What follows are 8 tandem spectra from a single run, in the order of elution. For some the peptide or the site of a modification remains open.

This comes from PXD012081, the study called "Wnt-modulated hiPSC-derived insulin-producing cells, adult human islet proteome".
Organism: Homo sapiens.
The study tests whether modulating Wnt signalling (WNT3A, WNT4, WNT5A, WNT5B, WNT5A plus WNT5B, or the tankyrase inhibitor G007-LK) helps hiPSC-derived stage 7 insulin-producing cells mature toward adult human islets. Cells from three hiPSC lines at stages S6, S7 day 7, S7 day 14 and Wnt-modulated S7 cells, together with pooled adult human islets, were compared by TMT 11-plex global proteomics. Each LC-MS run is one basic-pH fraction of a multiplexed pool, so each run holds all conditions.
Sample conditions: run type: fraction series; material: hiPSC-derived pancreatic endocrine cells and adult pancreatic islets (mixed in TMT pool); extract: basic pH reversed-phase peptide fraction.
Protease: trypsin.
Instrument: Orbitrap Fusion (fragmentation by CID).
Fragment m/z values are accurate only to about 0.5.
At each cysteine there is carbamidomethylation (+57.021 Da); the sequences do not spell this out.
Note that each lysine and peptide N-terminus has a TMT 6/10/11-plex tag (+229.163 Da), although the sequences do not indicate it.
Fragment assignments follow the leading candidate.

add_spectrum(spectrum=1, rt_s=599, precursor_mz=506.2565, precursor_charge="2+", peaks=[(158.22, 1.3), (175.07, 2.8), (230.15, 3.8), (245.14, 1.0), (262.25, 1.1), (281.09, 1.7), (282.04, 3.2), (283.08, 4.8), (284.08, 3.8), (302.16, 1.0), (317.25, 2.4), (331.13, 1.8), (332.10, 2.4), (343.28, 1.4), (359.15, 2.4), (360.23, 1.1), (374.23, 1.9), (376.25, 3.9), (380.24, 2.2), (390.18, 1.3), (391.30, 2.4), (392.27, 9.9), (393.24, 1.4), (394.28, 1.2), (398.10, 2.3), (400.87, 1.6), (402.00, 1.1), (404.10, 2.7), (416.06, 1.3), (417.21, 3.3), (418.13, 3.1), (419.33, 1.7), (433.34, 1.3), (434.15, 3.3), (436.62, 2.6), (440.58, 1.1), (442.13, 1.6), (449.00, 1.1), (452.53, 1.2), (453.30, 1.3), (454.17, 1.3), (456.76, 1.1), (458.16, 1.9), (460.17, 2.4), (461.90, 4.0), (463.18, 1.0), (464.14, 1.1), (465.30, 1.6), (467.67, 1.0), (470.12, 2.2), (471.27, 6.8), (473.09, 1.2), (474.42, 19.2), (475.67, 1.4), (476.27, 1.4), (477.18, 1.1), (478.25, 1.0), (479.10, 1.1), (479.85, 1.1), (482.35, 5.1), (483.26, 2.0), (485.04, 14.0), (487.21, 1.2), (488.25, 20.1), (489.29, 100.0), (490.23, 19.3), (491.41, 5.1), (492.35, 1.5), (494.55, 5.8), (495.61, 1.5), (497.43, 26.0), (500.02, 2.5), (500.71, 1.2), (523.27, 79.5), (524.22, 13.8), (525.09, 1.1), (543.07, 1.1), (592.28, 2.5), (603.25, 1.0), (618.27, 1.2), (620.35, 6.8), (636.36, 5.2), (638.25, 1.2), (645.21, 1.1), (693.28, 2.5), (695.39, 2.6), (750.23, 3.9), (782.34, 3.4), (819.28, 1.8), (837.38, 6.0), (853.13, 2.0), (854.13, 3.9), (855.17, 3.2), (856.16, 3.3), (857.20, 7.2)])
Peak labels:
y(1) +R 175.07
y(4) +GGS 376.25
y(5) +F 523.27
y(7) +GN(+0.98) 695.39
b(1) +S 317.25
b(3) +GN(+0.98) 489.29
b(4) +F 636.36
b(5) +G 693.28
b(7) +GS 837.38
y(4)-NH3 359.15
y(6)-H2O 620.35
b(3)-H2O 471.27
precursor-H2O 2+ 497.43
b(3) 13C 490.23
y(5) 13C 524.22
What it could be:
  SGN(+0.98)FGGSR - 98%
Precursor mass error: +0.0 ppm; Protein's organism: Homo sapiens

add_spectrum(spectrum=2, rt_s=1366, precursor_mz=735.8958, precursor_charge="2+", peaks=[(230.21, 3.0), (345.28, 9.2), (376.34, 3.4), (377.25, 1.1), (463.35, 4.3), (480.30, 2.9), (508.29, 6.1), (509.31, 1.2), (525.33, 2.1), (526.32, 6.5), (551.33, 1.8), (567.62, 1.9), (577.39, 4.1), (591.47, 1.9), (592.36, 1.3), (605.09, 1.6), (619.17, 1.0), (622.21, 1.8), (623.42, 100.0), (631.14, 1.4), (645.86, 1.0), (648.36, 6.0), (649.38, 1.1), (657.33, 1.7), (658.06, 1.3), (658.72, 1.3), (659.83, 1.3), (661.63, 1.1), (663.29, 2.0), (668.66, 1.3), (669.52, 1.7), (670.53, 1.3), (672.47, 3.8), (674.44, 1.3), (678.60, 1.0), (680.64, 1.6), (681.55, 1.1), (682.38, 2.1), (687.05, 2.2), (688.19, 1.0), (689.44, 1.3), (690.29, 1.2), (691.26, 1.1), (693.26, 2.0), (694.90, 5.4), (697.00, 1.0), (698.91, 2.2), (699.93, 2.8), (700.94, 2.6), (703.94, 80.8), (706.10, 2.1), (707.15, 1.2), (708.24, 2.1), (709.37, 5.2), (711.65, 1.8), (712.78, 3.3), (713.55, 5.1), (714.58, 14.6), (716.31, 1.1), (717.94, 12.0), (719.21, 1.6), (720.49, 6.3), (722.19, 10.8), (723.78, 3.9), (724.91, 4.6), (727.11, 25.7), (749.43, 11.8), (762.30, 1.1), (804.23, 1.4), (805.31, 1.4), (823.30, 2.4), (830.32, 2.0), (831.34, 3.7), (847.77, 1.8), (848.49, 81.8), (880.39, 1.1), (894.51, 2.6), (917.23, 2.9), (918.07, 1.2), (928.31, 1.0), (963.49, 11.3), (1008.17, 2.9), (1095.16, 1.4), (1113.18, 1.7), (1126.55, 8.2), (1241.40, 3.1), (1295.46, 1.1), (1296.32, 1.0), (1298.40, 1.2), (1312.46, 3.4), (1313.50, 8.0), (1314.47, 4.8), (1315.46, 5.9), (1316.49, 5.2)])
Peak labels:
y(1) +K 376.34
y(2) +S 463.35
y(3) +N 577.39
y(4) +A 648.36
y(5) +T 749.43
y(6) +V 848.49
y(7) +N(+0.98) 963.49
y(8) +Y 1126.55
b(1) +D 345.28
b(2) +Y 508.29
b(3) +N(+0.98) 623.42
b(4) +V 722.19
b(5) +T 823.30
b(6) +A 894.51
a(2) 480.30
precursor-H2O 2+ 727.11
y(1) 13C 377.25
b(2) 13C 509.31
y(4) 13C 649.38
What it could be:
  DYN(+0.98)VTANSK - 99%
Precursor mass error: +0.2 ppm; Protein's organism: Homo sapiens

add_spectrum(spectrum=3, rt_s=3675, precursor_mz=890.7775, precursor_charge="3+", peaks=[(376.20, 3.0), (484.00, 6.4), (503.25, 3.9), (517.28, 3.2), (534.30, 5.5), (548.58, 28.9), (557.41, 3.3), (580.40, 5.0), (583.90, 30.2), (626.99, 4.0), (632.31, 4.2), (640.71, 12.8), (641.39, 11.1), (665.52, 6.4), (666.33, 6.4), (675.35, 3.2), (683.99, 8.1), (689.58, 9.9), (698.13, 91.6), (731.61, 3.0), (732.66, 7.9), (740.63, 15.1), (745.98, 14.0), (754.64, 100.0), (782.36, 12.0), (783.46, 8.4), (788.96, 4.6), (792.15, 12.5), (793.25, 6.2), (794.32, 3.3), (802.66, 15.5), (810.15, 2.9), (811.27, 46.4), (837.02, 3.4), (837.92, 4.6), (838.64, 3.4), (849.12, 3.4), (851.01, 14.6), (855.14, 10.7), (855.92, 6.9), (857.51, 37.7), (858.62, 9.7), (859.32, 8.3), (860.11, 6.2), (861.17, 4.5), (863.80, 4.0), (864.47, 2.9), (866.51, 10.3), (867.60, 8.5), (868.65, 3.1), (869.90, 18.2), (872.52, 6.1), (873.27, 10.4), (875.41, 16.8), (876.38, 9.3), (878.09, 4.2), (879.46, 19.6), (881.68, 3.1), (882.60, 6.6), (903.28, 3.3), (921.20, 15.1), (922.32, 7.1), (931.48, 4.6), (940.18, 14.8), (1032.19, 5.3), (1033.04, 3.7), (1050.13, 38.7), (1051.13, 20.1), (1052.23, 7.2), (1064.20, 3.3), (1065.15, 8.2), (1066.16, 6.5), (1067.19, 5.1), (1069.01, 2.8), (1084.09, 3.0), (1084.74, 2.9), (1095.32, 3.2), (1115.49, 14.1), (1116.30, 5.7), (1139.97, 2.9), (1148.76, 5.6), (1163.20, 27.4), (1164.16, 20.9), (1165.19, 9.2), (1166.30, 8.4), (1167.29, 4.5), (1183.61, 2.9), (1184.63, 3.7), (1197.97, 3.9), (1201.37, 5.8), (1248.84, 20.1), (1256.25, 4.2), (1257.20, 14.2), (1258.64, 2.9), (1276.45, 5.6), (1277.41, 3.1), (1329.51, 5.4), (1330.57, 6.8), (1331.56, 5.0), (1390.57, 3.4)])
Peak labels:
y(6) 792.15
y(7) +E 921.20
y(8) +E 1050.13
y(9) +I 1163.20
y(10) +L 1276.45
y(11) +N 1390.57
b(5) 1095.32
b(5) 2+ 548.58
b(6) 2+ +A 583.90
b(7) 2+ +N 640.71
b(8) 2+ +N 698.13
b(9) 2+ +L 754.64
b(10) 2+ +I 811.27
b(11) 2+ +E 875.41
b(12) 2+ +E 940.18
b(17) 2+ 1248.84
y(8)-H2O 1032.19
b(11)-H2O 2+ 866.51
y(6) 13C 793.25
y(7) 13C 922.32
y(8)-H2O 13C 1033.04
y(8) 13C 1051.13
y(9) 13C 1164.16
y(10) 13C 1277.41
What it could be:
  KYSEEANNLIEECEQAER - 99%
Precursor mass error: +3.7 ppm; Protein's organism: Homo sapiens

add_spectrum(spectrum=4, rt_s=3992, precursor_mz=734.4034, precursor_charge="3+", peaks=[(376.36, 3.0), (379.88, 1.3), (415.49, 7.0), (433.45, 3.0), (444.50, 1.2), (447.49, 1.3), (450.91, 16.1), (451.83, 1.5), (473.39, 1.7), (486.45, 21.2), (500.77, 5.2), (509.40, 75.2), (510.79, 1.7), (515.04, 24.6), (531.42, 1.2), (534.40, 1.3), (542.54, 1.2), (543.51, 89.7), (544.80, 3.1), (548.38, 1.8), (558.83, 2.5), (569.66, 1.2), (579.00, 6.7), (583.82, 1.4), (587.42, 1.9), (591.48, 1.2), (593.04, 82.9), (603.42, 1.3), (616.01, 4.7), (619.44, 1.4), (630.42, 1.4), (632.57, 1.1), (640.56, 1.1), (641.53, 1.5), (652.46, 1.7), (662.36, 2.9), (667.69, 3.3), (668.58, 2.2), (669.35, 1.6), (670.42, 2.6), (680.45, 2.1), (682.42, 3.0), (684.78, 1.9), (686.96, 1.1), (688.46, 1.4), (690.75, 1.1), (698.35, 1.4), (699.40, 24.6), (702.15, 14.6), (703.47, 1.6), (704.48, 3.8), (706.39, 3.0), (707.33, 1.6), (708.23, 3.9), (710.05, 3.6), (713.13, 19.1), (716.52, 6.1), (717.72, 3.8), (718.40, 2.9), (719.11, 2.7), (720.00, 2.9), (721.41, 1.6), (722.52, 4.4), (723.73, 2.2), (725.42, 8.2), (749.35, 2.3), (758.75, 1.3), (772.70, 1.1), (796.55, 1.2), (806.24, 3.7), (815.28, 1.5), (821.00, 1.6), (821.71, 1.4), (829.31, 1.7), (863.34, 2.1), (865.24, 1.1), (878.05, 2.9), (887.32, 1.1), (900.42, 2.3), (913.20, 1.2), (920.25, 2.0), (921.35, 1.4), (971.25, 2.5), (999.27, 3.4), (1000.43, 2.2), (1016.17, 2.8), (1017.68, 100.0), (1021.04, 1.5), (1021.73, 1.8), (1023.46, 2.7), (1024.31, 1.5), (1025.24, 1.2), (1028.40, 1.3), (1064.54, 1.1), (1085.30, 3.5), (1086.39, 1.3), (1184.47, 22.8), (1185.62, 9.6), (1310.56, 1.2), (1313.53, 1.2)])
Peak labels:
y(4) 662.36
y(5) +S 749.35
y(6) +G 806.24
y(7) +G 863.34
y(9) +PG 1017.68
y(9) 2+ 509.40
y(10) 2+ +V 558.83
b(7) 900.42
b(7) 2+ 450.91
b(8) +A 971.25
b(8) 2+ 486.45
b(9) 2+ +G 515.04
b(10) +G 1085.30
b(10) 2+ 543.51
b(11) +V 1184.47
b(11) 2+ 593.04
y(9)-H2O 999.27
y(15)-H2O 2+ 713.13
y(9)-H2O 13C 1000.43
b(10) 13C 1086.39
b(11) 13C 1185.62
What it could be:
  TSIVQAAAGGVPGGGSNN(+0.98)GK - 90%
Precursor mass error: +1.4 ppm; Protein's organism: Homo sapiens

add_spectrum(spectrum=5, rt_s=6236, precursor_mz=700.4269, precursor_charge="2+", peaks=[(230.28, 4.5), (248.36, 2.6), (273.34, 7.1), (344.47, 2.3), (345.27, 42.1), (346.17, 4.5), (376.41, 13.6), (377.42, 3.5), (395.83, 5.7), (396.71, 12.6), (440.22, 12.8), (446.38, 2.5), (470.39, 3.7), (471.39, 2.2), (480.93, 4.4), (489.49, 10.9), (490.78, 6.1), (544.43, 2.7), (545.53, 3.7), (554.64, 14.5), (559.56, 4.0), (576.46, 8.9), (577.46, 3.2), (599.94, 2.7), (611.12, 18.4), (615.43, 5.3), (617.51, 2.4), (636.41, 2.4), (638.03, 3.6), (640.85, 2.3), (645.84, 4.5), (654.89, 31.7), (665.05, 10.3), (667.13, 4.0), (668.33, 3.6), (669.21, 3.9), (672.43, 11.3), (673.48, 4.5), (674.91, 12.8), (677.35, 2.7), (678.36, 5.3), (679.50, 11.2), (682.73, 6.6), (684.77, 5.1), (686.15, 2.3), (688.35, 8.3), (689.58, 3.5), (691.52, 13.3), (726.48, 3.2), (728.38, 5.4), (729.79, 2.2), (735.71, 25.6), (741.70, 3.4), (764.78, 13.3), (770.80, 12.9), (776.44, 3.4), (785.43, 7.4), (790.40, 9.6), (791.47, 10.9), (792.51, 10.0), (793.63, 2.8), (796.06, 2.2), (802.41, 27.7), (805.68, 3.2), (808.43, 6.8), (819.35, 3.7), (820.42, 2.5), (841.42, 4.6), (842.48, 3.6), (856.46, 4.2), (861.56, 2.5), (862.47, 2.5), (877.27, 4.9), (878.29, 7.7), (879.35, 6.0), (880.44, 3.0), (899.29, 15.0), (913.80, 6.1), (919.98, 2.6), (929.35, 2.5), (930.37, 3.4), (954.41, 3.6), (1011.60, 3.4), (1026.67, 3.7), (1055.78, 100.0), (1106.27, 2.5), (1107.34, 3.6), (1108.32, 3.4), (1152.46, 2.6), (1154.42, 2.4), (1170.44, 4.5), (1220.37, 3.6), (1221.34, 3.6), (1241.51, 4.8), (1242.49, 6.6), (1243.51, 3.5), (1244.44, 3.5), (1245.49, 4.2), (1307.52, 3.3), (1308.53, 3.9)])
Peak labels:
y(5) 544.43
y(6) +A 615.43
y(10) 1055.78
b(1) +N(+0.98) 345.27
b(2) +T 446.38
b(4) +LL 672.43
b(5) +I 785.43
b(6) +A 856.46
b(8) +GL 1026.67
y(4)-NH3 470.39
precursor-H2O 2+ 691.52
b(4) 13C 673.48
What it could be:
  N(+0.98)TLLIAGLQAR - 99%
Precursor mass error: -0.4 ppm; Protein's organism: Homo sapiens

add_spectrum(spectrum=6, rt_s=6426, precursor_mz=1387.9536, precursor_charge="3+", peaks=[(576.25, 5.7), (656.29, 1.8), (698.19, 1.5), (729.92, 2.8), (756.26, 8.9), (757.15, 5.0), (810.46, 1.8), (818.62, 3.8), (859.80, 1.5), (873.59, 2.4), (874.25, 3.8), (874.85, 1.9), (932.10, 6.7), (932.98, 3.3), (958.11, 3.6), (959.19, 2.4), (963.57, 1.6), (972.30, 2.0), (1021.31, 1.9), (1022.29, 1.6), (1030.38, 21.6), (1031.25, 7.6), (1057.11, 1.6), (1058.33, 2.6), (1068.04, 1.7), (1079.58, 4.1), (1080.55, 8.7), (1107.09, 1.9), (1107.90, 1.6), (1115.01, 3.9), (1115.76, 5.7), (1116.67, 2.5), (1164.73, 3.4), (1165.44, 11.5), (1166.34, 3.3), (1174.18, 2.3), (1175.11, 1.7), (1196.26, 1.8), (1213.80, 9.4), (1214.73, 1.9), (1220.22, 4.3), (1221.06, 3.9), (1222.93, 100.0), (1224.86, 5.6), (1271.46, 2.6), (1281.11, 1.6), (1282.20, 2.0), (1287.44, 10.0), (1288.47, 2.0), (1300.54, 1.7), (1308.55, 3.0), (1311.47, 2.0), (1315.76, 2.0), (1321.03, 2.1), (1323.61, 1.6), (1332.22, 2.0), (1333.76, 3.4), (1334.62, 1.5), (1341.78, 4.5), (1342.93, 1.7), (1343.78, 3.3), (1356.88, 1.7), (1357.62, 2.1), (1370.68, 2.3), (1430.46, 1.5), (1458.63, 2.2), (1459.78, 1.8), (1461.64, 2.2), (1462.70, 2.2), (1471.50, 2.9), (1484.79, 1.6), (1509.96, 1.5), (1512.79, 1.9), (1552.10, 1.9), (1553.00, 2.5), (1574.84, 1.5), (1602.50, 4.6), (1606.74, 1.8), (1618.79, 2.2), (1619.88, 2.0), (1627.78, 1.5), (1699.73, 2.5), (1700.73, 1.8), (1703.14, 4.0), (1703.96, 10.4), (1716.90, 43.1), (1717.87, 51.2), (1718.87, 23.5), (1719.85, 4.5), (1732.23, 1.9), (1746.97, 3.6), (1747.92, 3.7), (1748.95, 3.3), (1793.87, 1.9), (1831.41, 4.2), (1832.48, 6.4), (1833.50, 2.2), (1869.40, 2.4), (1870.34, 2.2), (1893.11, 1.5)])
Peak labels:
y(6) 756.26
y(8) +SD 958.11
y(10) +YV 1220.22
y(16) 1716.90
b(3) +SMQ 576.25
b(11) 1458.63
b(16) 2+ 1030.38
b(19) 2+ +VAV 1165.44
b(20) 2+ +D 1222.93
y(15)-NH3 1602.50
b(20)-H2O 2+ or b(20)-NH3 2+ 1213.80
y(6) 13C 757.15
y(8) 13C 959.19
y(10) 13C 1221.06
b(11) 13C 1459.78
y(16) 13C 1717.87
What it could be:
  SMQPGSDQNHFCQPTDVAVDPGTGAIYVSDGYCNSR selected as M+2 - 70%
  SMQPGSDQNHFCQ(+0.98)PTDVAVDPGTGAIYVSDGYCNSR selected as M+1 - 15%
Protein's organism: Homo sapiens

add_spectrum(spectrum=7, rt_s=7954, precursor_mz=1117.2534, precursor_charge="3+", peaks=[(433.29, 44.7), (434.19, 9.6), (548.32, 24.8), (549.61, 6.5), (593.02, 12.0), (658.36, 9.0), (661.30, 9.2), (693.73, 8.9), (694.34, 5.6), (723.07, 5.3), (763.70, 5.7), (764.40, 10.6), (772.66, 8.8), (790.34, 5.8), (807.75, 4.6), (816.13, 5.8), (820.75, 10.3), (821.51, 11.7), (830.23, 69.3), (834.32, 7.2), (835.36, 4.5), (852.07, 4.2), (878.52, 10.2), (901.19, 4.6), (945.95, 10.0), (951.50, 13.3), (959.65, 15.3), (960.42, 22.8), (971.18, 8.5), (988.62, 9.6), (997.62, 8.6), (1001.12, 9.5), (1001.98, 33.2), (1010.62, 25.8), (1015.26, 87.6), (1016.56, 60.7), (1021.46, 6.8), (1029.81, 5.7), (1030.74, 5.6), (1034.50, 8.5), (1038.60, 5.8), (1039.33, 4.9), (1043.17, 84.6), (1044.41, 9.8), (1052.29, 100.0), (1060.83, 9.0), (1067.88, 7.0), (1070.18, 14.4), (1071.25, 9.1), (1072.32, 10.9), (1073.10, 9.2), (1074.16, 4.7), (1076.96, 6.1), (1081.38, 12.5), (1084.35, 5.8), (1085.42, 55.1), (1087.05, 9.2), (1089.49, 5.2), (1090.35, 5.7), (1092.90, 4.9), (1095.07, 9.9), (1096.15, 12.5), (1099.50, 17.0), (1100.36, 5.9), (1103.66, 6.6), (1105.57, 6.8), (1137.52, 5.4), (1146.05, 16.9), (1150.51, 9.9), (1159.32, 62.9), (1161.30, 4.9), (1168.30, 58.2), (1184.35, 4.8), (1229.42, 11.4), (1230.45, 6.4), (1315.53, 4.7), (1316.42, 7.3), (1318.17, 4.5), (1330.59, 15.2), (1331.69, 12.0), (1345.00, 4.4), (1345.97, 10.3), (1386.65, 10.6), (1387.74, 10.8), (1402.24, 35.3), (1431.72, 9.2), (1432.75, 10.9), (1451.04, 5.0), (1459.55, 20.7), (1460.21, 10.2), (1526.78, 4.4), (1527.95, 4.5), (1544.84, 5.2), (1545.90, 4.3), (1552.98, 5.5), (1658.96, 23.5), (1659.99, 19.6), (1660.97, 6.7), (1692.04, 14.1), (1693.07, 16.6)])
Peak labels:
y(2) +GK 433.29
y(3) +N(+0.98) 548.32
y(4) +I 661.30
y(5) +E 790.34
y(7) +PQ 1015.26
y(10) +TIT 1330.59
y(11) +T 1431.72
y(13) +PY 1692.04
b(5) 834.32
b(8) 2+ +HVN 593.02
b(9) +M 1315.53
b(9) 2+ 658.36
b(10) +A 1386.65
b(12) +GT 1544.84
b(13) +N 1658.96
b(13) 2+ 830.23
b(14) 2+ +P 878.52
b(15) 2+ +Y 960.42
b(16) 2+ +T 1010.62
b(17) 2+ +T 1060.83
b(19) 2+ +IT 1168.30
b(24) 2+ 1459.55
y(8)-NH3 1099.50
b(12)-H2O 1526.78
b(17)-H2O 2+ 1052.29
b(19)-H2O 2+ 1159.32
b(16)-H2O 2+ or b(16)-NH3 2+ 1001.98
y(2) 13C 434.19
b(5) 13C 835.36
y(8)-NH3 13C 1100.36
y(10) 13C 1331.69
b(10) 13C 1387.74
b(12) 13C 1545.90
b(13) 13C 1659.99
y(13) 13C 1693.07
What it could be:
  IVQTYHVNMAGTNPYTTITPQEIN(+0.98)GK - 98%
Precursor mass error: -1.4 ppm; Protein's organism: Homo sapiens

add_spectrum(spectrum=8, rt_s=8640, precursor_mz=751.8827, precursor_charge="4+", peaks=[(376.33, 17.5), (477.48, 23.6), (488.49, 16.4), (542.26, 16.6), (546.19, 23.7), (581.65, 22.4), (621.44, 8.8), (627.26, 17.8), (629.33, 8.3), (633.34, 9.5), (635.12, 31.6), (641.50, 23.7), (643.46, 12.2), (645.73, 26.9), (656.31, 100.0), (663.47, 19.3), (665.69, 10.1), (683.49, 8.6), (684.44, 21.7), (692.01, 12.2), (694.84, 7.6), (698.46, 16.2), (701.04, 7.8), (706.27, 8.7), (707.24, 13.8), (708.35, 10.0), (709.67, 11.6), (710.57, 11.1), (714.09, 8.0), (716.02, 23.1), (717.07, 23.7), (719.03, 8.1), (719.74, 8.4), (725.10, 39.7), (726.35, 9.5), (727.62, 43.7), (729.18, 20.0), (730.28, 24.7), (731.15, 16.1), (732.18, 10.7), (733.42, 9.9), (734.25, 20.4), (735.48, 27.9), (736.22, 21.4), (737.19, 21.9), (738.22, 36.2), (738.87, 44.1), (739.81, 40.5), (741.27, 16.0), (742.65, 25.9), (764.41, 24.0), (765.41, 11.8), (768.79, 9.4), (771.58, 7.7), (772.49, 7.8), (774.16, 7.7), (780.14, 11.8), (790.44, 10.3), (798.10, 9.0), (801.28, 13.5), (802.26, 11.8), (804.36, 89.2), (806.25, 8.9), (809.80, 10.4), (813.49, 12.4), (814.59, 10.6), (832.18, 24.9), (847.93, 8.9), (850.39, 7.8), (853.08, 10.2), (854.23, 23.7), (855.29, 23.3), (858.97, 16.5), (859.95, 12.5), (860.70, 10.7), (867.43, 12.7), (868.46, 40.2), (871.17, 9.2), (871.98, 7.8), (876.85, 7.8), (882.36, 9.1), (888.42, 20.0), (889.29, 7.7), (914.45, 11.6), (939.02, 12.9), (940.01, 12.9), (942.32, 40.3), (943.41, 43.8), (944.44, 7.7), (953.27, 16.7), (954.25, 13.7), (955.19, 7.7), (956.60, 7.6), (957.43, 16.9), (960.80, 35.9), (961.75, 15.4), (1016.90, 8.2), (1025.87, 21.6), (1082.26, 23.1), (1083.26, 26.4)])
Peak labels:
y(12) 2+ 738.87
y(13) 2+ +M 804.36
y(14) 2+ +Q 868.46
b(11) 2+ 764.41
b(15) 2+ or y(7)-H2O 957.43
What it could be:
  SLYGGFVEWQMGEQ(+0.98)ADGKDSIAR selected as M+1 - 80%
  SLYGGFVEWQMGEQADGKDSIAR selected as M+2 - 10%
Protein's organism: Homo sapiens